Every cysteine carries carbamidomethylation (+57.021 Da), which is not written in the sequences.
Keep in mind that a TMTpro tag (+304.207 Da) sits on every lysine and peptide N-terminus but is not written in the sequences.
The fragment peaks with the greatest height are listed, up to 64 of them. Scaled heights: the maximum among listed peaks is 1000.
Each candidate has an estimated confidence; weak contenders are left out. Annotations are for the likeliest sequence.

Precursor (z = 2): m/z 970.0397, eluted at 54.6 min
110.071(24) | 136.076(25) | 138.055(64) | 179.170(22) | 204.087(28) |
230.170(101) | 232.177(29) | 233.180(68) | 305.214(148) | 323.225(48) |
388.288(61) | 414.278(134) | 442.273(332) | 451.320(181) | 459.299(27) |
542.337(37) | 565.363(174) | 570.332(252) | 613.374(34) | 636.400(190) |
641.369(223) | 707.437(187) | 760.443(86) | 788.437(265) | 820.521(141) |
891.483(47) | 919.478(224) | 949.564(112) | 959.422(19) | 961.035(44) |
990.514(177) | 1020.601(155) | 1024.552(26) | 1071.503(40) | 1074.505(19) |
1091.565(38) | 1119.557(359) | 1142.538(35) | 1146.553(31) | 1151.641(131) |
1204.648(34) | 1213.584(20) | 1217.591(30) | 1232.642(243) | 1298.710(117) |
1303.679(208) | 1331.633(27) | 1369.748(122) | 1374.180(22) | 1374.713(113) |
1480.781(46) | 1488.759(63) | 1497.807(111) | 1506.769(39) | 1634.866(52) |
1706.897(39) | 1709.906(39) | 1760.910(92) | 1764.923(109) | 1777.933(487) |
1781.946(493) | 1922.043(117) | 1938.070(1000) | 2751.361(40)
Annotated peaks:
  451.320 y1
  565.363 y2
  636.400 y3
  707.437 y4
  820.521 y5
  949.564 y6
  1020.601 y7
  1151.641 y8
  1298.710 y9
  1369.748 y10
  1497.807 y11
  442.273 b1
  570.332 b2
  641.369 b3
  788.437 b4
  919.478 b5
  990.514 b6
  1119.557 b7
  1232.642 b8
  1303.679 b9
  1374.713 b10
  1488.759 b11
  1480.781 y11-17
  414.278 a1
  542.337 a2
  613.374 a3
  760.443 a4
  891.483 a5
  1091.565 a7
  1204.648 a8
  961.035 prec-18^2+
  110.071 imm H
  305.214 whole tag
Call: HQAFMAELAANK
How sure: 0.99
Next best: none in contention
Elemental formula: C74[13C]14H141N19[15N]4O23S
Error: +0.3 ppm
Explained intensity: 59%
Backbone bonds with an ion: 11 of 11
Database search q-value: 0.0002
From protein: Spectrin beta chain, non-erythrocytic 2 (Sptbn2, Q9QWN8)
Residues: 1319-1330
Observed mass: 1938.065 Da

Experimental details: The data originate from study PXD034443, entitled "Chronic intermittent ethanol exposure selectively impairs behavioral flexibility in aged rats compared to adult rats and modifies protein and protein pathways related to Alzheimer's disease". The sample analysed here came from Rattus norvegicus. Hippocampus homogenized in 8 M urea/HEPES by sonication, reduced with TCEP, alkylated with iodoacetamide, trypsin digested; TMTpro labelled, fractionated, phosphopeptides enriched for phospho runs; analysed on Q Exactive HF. Experimental condition: material: hippocampus; time: aged (70 weeks old at start); tmt mix: ethanol gavage and water gavage rats; fraction: 9. The proteins had been digested by trypsin. MS instrument: Q Exactive HF.